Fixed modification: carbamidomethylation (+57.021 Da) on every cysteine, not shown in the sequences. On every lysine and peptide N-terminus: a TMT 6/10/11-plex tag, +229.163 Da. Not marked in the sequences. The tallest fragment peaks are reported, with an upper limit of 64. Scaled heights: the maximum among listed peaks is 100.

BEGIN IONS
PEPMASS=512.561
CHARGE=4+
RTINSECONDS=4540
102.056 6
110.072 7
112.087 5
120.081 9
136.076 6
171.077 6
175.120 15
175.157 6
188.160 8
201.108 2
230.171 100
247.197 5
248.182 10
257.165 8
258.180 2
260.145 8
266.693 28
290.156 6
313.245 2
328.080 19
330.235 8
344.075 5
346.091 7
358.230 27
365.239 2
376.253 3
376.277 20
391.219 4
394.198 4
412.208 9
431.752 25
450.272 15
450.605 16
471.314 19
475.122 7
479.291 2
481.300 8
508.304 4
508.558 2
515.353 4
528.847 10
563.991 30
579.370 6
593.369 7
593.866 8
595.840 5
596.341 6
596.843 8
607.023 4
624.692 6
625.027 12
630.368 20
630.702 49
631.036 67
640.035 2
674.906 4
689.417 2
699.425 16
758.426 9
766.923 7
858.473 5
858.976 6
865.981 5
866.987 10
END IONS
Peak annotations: whole tag = 230.171; y2^2 = 266.693; b1 = 358.230; y5^2 = 431.752; y1 = 376.277; b2 = 471.314; b4 = 699.425; y7^3 13C = 450.605; y7^3 = 450.272; b5^2 = 528.847; b9^2 = 758.426; b6^2 13C = 593.866; a1 = 330.235; b6^2 = 593.369; E immonium = 102.056; R-NH3 immonium = 112.087; prec-NH3^4 = 508.304; y2-NH3 = 515.353; y7^2 = 674.906; y2-NH3^2 = 258.180; prec-NH3^4 13C = 508.558
Likeliest peptide: QLIDKETNDRK (99%)
Elemental formula: C80[13C]12H158N21[15N]3O27
Monoisotopic mass: 2046.2042 Da
Intensity explained: 44%
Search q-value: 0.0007

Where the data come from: The protease used was trypsin. The instrument used was Q Exactive HF.